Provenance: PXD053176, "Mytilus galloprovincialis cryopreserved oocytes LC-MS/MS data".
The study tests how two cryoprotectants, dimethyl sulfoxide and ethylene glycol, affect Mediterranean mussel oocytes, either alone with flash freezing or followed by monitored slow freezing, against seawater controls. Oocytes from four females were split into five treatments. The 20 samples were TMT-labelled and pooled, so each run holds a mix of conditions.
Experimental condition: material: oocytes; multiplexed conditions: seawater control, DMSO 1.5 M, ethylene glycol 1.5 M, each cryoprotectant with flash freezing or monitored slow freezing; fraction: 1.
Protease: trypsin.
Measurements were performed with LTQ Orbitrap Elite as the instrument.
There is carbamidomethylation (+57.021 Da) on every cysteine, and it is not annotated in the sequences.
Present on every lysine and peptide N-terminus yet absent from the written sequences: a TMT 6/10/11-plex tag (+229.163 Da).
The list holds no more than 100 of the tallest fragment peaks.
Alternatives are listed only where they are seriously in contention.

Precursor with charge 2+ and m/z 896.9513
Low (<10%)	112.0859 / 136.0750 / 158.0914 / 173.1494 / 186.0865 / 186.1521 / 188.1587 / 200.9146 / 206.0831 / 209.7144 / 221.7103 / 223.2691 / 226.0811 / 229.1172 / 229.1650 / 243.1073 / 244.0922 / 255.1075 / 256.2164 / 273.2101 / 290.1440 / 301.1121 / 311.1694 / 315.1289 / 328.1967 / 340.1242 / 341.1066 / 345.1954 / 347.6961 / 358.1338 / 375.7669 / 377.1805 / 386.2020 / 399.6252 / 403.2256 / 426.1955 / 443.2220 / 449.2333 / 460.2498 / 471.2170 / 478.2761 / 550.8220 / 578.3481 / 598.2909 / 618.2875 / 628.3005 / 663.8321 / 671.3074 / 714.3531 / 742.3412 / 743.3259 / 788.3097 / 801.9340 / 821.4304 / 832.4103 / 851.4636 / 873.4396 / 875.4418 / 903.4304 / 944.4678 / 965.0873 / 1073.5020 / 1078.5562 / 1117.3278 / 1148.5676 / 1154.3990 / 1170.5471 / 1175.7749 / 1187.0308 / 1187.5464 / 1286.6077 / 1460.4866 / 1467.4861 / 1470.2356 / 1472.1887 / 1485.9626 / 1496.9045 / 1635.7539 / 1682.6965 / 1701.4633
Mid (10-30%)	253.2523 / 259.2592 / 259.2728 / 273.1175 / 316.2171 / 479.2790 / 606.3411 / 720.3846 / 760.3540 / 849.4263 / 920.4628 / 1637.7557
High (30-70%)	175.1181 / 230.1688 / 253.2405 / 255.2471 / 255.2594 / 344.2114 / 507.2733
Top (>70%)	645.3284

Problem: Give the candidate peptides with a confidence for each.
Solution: NYVNEAIN[Deamidated]GQGIDR (prob. 99%)

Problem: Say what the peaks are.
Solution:
- imm. R-NH3, 112.0859
- imm. Y, 136.0750
- y1-NH3, 158.0914
- y1, 175.1181
- int GQ, 186.0865
- int NE-H2O, 226.0811
- int IN[Deamidated], 229.1172
- intact tag, 230.1688
- int GQG, 243.1073
- int NE, 244.0922
- y2-NH3, 273.1175
- y2, 290.1440
- int N[Deamidated]GQ, 301.1121
- int NEA, 315.1289
- a1, 316.2171
- b1, 344.2114
- int N[Deamidated]GQG, 358.1338
- int YVN, 377.1805
- y3-NH3, 386.2020
- y3, 403.2256
- y4-NH3, 443.2220
- y4, 460.2498
- a2, 479.2790
- b2, 507.2733
- a3, 578.3481
- b3, 606.3411
- y6-NH3, 628.3005
- y6, 645.3284
- b4, 720.3846
- y7-H2O, 742.3412
- y7-NH3, 743.3259
- y7, 760.3540
- a5, 821.4304
- b5, 849.4263
- y8, 873.4396
- b6-NH3, 903.4304
- b6, 920.4628
- y9, 944.4678
- b8, 1148.5676